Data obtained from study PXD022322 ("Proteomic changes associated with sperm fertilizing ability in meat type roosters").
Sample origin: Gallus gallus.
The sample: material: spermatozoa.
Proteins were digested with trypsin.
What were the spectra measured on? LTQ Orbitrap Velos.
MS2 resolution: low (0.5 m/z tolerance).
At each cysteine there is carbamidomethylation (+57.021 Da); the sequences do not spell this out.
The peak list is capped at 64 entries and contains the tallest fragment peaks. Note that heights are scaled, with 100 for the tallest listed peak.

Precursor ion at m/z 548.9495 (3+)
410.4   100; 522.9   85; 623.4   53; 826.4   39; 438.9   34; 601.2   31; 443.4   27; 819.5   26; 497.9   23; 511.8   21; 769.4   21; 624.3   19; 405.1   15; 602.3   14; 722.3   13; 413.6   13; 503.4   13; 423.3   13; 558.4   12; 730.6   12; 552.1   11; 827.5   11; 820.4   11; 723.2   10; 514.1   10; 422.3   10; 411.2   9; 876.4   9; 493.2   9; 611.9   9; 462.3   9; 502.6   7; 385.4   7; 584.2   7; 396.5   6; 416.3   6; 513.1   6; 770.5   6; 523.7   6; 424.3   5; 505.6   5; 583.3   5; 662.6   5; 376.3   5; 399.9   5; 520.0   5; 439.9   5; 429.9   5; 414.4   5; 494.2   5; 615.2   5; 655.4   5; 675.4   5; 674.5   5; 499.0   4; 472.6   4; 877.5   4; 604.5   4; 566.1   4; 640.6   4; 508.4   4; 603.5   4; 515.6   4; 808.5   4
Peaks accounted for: 423.3 = y(3) +TFR, 623.4 = y(5) +AE, 722.3 = y(6) +V, 819.5 = y(7) +P, 410.4 = y(7)++, 876.4 = y(8) +G, 438.9 = y(8)++, 522.9 = y(10)++ +PA, 558.4 = y(11)++ +A, 730.6 = y(14)++ +KES, 443.4 = b(4), 601.2 = b(6) +SA, 769.4 = b(8) +PA, 826.4 = b(9) +G, 413.6 = b(9)++, 462.3 = b(10)++ +P, 511.8 = b(11)++ +V, 611.9 = b(13)++ +AE, 583.3 = b(6)-H2O, 602.3 = b(6) isotope, 624.3 = y(5) isotope, 770.5 = b(8) isotope, 820.4 = y(7) isotope, 827.5 = b(9) isotope, 877.5 = y(8) isotope
Peptide call: ANKESAPAGPVAETFR 0.99
Mods: none
Molecular formula: C71H113N21O24
Share of listed intensity explained: 70%
Bond coverage: 9 of 15
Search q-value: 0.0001
Neutral mass: 1643.827 Da
Residues the ladder does not order: A1-N2, K3-E4, P7-A8, A12-E13, T14-R16